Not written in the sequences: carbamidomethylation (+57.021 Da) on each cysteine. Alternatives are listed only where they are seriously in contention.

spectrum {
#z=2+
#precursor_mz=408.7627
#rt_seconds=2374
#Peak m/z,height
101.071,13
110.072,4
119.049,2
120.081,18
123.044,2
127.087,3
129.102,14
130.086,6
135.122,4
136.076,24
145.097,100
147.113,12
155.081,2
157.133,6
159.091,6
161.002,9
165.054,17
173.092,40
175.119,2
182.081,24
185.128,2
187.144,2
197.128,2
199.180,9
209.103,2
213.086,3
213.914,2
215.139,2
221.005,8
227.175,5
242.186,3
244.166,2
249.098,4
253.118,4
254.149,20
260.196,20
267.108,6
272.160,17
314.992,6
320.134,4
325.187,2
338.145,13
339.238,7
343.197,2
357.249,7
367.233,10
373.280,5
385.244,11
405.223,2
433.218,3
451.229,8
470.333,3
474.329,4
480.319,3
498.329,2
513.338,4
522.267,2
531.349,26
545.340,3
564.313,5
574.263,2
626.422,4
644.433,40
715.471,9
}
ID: TALGTILK
Reliability: 99%
Other candidates: none
Mods: none
Molecular formula: C37H69N9O11
Calculated monoisotopic mass: 815.5117 Da
Error: -1.0 ppm
Backbone bonds with an ion: 7 of 7
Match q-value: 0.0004
Protein: Myoglobin (Mb, P04247)
Precursor neutral mass: 815.511 Da
Specificity: one end was not made by the enzyme
Peak identities:
- y1+, 147.113
- y2+, 260.196
- y3+, 373.280
- y4+, 474.329
- y5+, 531.349
- y6+, 644.433
- y7+, 715.471
- b2+, 173.092
- b4+, 343.197
- y1-H2O+, 129.102
- y1-NH3+, 130.086
- y2-H2O+, 242.186
- y5-H2O+, 513.338
- y6-H2O+, 626.422
- b2-H2O+, 155.081
- b4-H2O+, 325.187
- a2+, 145.097
- internal-AL-CO, 157.133
- internal-AL, 185.128
- internal-TI-CO, 187.144
- internal-TI-H2O, 197.128
- internal-IL-CO, 199.180
- internal-TI, 215.139
- internal-IL, 227.175
- internal-LGT-H2O, 254.149
- internal-LGT, 272.160
- internal-LGTI, 385.244

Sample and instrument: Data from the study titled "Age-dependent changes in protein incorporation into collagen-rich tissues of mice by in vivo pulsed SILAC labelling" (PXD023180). The sample comes from Mus musculus. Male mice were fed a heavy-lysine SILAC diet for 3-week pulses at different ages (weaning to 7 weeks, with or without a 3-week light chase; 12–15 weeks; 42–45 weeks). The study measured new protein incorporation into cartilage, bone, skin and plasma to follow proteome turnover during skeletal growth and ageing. Sample conditions: treatment: pulsed SILAC heavy lysine diet. The proteins were cleaved with trypsin. Dissociation method: HCD.